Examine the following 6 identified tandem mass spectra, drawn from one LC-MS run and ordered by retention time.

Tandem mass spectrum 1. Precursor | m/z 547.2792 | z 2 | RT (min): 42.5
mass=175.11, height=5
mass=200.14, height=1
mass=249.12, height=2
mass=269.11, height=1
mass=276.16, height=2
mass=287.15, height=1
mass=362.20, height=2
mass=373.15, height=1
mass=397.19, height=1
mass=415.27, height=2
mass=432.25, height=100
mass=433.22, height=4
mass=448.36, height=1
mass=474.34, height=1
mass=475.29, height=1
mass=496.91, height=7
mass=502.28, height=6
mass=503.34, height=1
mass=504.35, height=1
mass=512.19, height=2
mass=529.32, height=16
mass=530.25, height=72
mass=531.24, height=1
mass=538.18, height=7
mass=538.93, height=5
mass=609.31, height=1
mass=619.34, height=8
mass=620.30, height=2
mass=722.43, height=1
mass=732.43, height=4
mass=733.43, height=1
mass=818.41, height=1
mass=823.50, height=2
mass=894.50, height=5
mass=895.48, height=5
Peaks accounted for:
* 619.34 = y5
* 538.18 = precursor-18^2
* 496.91 = y8^2
* 175.11 = y1
* 732.43 = y6
* 276.16 = y2
* 620.30 = y5 M+1
* 818.41 = b7
* 733.43 = y6 M+1
* 475.29 = b4
Possible peptides: {"TPYIDVETR": "90%"}

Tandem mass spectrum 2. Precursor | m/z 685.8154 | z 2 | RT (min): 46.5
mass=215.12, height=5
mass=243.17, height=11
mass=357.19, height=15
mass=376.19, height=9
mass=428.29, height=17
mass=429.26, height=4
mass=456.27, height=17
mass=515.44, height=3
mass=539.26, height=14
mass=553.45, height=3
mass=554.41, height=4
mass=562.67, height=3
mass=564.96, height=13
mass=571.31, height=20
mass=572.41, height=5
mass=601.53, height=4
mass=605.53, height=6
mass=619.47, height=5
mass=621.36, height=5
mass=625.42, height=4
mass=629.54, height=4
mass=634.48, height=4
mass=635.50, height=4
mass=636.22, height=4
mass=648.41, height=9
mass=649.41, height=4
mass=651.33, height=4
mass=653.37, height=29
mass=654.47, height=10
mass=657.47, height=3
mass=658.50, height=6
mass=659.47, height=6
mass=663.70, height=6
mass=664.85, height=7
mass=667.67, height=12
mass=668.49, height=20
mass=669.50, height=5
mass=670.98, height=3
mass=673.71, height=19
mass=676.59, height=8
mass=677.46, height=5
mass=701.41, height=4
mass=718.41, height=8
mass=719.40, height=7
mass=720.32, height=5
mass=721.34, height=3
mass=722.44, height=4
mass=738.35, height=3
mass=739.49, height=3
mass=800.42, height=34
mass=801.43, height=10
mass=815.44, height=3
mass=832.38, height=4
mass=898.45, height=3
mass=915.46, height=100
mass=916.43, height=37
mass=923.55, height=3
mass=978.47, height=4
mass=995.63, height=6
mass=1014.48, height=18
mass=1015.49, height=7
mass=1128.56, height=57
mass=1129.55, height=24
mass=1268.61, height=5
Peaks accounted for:
* 915.46 = y7
* 1128.56 = y9
* 916.43 = y7 M+1
* 800.42 = y6
* 653.37 = y5
* 1129.55 = y9 M+1
* 571.31 = b5
* 1014.48 = y8
* 456.27 = b4
* 428.29 = a4
* 357.19 = b3
* 539.26 = y4
* 564.96 = y9^2
* 243.17 = b2
* 801.43 = y6 M+1
* 654.47 = y5 M+1
* 376.19 = y3
* 718.41 = b6
* 1015.49 = y8 M+1
* 995.63 = b8
* 572.41 = b5 M+1
* 215.12 = a2
* 832.38 = b7
* 701.41 = b6-17
* 978.47 = b8-17
* 636.22 = y5-17
* 554.41 = b5-17
* 553.45 = b5-18
* 815.44 = b7-17
* 898.45 = y7-17
Possible peptides: {"LENVDFNYNDK": "99%"}

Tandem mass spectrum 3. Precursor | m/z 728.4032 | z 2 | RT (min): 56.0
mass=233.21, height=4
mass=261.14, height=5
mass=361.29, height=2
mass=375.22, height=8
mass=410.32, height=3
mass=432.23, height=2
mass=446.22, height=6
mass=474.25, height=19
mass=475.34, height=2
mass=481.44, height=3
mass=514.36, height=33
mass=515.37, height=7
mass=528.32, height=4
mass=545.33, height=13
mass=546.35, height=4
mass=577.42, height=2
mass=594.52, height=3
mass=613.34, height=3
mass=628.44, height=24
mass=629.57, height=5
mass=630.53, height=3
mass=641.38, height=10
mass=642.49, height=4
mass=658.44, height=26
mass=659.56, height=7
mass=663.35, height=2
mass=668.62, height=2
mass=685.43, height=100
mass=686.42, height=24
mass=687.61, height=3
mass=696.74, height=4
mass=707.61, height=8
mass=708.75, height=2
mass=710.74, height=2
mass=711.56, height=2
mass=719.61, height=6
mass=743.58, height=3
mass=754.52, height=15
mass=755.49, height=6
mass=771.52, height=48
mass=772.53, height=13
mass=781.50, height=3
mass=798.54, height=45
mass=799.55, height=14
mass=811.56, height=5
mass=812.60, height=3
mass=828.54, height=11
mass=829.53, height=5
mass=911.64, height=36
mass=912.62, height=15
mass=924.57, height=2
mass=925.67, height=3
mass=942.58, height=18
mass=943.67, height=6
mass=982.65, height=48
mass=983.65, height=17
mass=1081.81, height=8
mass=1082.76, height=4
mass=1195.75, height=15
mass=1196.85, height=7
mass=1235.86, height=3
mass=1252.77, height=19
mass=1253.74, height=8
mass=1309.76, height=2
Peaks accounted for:
* 685.43 = y7
* 771.52 = b7
* 982.65 = y10
* 798.54 = y8
* 911.64 = y9
* 514.36 = y5
* 658.44 = b6
* 628.44 = y6
* 686.42 = y7 M+1
* 1252.77 = b12
* 474.25 = b4
* 942.58 = b9
* 983.65 = y10 M+1
* 754.52 = b7-17
* 1195.75 = y12
* 912.62 = y9 M+1
* 799.55 = y8 M+1
* 772.53 = b7 M+1
* 545.33 = b5
* 828.54 = b8
* 641.38 = b6-17
* 1253.74 = b12 M+1
* 1081.81 = y11
* 375.22 = b3
* 659.56 = b6 M+1
* 1196.85 = y12 M+1
* 515.37 = y5 M+1
* 719.61 = precursor-18^2
* 755.49 = b7-17 M+1
* 446.22 = a4
* 943.67 = b9 M+1
* 829.53 = b8 M+1
* 629.57 = y6 M+1
* 811.56 = b8-17
* 261.14 = b2
* 528.32 = b5-17
* 1082.76 = y11 M+1
* 642.49 = b6-17 M+1
* 546.35 = b5 M+1
* 233.21 = a2
* 925.67 = b9-17
* 743.58 = a7
* 781.50 = y8-17
* 1235.86 = b12-17
* 812.60 = b8-17 M+1
* 924.57 = b9-18
* 1309.76 = b13
* 475.34 = b4 M+1
Possible peptides: {"M(ox)INVALLGNPNVGK": "99%"}

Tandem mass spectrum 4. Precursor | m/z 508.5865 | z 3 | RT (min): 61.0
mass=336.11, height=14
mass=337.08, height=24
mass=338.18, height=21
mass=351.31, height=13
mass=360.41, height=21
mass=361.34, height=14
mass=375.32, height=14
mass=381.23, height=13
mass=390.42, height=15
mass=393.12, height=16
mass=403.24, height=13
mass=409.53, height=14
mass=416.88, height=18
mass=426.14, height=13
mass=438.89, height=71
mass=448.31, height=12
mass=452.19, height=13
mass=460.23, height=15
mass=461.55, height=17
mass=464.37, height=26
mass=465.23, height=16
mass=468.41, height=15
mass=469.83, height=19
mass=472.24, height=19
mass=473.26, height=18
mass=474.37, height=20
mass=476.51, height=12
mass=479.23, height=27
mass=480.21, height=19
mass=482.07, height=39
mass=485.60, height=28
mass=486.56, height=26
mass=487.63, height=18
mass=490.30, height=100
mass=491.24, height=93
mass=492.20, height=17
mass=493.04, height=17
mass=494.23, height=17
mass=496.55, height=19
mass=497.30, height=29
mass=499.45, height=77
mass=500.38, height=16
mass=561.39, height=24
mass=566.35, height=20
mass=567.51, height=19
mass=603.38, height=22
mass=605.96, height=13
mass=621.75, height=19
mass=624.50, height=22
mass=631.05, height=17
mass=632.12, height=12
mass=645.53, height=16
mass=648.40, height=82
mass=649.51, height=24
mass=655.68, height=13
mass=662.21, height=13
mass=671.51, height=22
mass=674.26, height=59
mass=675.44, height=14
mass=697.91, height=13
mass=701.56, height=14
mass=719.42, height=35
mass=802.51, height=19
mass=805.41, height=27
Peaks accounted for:
* 648.40 = y6
* 438.89 = b8^2
* 674.26 = b6
* 482.07 = b9^2
* 719.42 = y7
* 805.41 = b7
* 561.39 = y5
* 649.51 = y6 M+1
* 603.38 = b5
* 360.41 = y7^2
* 474.37 = y4
* 375.32 = y3
* 675.44 = b6 M+1
* 403.24 = b7^2
Possible peptides: {"DQM(ox)LVAMASSVVEK": "98%"}

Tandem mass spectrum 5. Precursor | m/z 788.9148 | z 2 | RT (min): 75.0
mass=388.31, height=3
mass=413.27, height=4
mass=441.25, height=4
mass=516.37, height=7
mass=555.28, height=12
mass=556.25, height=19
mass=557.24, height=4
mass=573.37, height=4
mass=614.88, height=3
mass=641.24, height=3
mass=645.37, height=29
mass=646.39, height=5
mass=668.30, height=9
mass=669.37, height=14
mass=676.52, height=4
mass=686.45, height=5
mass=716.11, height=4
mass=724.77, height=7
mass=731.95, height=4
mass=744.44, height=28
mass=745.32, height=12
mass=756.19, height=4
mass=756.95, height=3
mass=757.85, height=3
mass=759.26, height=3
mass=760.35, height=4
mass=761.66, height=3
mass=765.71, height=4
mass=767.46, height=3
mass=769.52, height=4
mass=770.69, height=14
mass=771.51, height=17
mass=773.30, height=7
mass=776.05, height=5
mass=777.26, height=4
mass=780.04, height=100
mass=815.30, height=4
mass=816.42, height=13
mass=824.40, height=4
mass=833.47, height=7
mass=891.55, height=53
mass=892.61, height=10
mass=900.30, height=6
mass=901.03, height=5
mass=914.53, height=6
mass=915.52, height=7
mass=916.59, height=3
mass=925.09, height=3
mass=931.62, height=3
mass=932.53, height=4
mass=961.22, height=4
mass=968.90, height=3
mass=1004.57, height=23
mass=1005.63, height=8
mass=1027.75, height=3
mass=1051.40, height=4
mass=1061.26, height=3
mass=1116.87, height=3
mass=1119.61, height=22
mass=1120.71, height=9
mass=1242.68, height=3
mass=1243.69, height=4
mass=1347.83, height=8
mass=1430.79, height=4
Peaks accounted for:
* 780.04 = precursor-18^2
* 891.55 = y8
* 645.37 = y6
* 744.44 = y7
* 1004.57 = y9
* 1119.61 = y10
* 556.25 = b5-17
* 669.37 = b6-17
* 816.42 = b7-17
* 555.28 = b5-18
* 745.32 = y7 M+1
* 892.61 = y8 M+1
* 1120.71 = y10 M+1
* 668.30 = b6-18
* 1347.83 = y12
* 1005.63 = y9 M+1
* 516.37 = y5
* 833.47 = b7
* 915.52 = b8-17
* 914.53 = b8-18
* 686.45 = b6
* 646.39 = y6 M+1
* 557.24 = b5-17 M+1
* 932.53 = b8
* 1243.69 = b11-17
* 441.25 = b4-17
* 573.37 = b5
* 388.31 = y4
* 1242.68 = b11-18
* 916.59 = b8-17 M+1
Possible peptides: {"QTDLDLFVEQAGLK": "99%"}

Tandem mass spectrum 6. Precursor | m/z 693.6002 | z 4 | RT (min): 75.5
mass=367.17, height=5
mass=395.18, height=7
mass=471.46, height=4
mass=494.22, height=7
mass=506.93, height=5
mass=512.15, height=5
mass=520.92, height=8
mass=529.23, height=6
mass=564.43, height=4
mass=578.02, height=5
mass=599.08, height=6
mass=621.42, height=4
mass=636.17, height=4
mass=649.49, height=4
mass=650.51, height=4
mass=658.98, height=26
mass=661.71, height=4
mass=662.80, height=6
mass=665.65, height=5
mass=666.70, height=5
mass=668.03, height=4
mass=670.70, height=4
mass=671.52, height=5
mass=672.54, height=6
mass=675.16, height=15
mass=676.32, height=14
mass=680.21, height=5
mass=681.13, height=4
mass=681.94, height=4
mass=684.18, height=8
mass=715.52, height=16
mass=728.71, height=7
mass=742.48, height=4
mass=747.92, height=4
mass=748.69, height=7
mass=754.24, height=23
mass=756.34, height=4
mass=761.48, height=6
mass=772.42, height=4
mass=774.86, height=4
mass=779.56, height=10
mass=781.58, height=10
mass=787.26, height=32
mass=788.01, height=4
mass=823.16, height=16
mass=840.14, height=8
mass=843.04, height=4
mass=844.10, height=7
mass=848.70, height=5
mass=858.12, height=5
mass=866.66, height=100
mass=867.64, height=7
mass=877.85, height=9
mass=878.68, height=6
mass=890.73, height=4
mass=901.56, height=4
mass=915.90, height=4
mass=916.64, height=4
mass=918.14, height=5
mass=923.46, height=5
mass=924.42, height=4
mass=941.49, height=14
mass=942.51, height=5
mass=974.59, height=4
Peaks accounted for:
* 866.66 = y15^2
* 787.26 = y22^3
* 658.98 = y11^2
* 754.24 = y21^3
* 715.52 = y12^2
* 823.16 = y14^2
* 941.49 = b10
* 779.56 = y13^2
* 761.48 = y6
* 942.51 = b10 M+1
Possible peptides: {"EIGIVGGSNNVSSQIENQLADIDKDR": "90%"}

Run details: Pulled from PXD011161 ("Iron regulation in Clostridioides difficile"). The sample under study is from Clostridioides difficile 050-P50-2011. Experimental condition: material: cells (cytoplasmic proteome); genotype: wild type; treatment: high iron; dose: 15 µM iron; time: exponential growth phase; medium: Clostridium difficile minimal medium (CDMM). Proteins were cut into peptides with trypsin. MS instrument: LTQ Orbitrap Elite | fragmentation: CID. Fragment masses are of low resolution, good to about 0.5 m/z.